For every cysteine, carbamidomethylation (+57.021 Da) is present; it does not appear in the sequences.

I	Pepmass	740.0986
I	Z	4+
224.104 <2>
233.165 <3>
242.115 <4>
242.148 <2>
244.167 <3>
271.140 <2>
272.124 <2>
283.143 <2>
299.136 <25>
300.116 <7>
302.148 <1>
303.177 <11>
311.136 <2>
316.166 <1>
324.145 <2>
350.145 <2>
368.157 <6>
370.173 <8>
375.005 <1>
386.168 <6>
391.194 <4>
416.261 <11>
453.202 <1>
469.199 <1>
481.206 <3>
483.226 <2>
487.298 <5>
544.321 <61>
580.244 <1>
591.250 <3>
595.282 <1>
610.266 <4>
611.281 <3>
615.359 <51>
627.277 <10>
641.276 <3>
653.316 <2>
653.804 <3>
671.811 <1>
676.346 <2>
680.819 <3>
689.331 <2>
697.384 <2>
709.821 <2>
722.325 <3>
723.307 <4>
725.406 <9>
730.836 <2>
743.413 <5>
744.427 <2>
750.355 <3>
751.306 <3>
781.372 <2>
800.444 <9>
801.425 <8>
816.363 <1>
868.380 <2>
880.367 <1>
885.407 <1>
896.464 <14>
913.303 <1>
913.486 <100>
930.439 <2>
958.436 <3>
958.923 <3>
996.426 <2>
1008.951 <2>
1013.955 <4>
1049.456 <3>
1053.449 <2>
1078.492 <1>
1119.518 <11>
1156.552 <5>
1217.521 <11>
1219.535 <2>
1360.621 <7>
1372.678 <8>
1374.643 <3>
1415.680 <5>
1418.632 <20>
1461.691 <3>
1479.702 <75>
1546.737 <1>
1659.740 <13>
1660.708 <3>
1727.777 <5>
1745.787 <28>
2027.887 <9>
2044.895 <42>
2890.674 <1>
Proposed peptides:
1) GPSGSP[Oxidation]GAP[Oxidation]GAQGLQGHAGEP[Oxidation]GEP[Oxidation]GQAGAIGAR (prob. 0.70)
2) anything else (prob. 0.30)
Measured neutral mass: 2956.365 Da
Ion assignments: 224.10 b3-H2O, 242.12 b3, 271.14 a4, 299.14 b4, 303.18 y3, 368.16 b5-H2O, 370.17 int. P[Oxidation]GAQ, 386.17 b5, 416.26 y4, 481.21 b6-H2O, 487.30 y5, 544.32 y6, 615.36 y7, 627.28 b8, 743.41 y8, 800.44 y9, 868.38 b11, 896.46 y10-NH3, 913.49 y10, 958.44 b22^2, 996.43 b12, 1013.96 b23-H2O^2, 1053.45 b13, 1727.78 b20-H2O, 1745.79 b20, 2027.89 b23-NH3, 2044.90 b23

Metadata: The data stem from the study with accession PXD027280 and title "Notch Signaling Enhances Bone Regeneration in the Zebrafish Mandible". Taxon: Danio rerio. Sample conditions: material: regenerating mandible tissue. Digestion enzyme: trypsin. Instrument for these spectra: Q Exactive HF. Fragment peaks have been charge-reduced to 1+ wherever their charge could be determined.